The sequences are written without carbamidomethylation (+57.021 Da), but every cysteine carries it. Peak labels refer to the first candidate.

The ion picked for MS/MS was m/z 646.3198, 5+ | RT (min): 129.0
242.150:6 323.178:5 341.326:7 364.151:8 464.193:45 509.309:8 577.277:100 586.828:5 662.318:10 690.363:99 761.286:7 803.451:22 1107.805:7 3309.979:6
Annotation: b3 at 242.15, int SEF at 364.15, y3 at 464.19, b6-H2O at 509.31, y4 at 577.28, y5 at 690.36, y6 at 803.45
Assignment: GLAATISEFINAAEYIMSQGNDQIILCER (confidence 60%) / other (confidence 40%)
Precursor neutral mass: 3226.563 Da

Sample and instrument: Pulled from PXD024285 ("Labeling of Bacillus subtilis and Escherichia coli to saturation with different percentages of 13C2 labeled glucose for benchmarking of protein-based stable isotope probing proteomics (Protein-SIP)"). Organisms in this study: Escherichia coli and Bacillus subtilis subsp. subtilis 6051-HGW. Sample conditions: strain: ATCC 6051; material: cells; medium: Bacillus minimal medium with glucose; treatment: glucose-2-13C labeling; dose: 0% 13C2 glucose (natural abundance). The peptides come from proteins digested with trypsin. Mass spectrometer Q Exactive Plus, fragmentation HCD.